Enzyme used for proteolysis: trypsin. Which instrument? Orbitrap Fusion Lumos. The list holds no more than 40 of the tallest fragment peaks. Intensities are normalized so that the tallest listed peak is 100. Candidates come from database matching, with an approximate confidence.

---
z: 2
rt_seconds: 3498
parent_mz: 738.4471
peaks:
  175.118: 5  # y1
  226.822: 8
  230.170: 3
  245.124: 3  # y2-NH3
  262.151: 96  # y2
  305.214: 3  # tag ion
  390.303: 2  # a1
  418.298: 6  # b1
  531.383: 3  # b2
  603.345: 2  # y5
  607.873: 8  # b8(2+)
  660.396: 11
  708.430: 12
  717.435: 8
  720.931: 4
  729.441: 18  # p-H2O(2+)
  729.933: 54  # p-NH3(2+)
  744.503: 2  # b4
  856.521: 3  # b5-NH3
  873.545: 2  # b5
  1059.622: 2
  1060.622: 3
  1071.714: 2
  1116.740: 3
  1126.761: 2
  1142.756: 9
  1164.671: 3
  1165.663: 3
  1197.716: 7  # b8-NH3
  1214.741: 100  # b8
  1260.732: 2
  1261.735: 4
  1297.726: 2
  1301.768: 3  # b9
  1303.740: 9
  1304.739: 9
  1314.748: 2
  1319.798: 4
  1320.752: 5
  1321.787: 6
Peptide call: [+304.2071]-IIGREIIDSR
Certainty: 0.99
Modifications: a TMTpro tag on the N-terminus
Chemical formula: C58[13C]7H115N17[15N]2O19
Error: +0.3 ppm
Share of listed intensity explained: 73%
Bond coverage: 6 of 9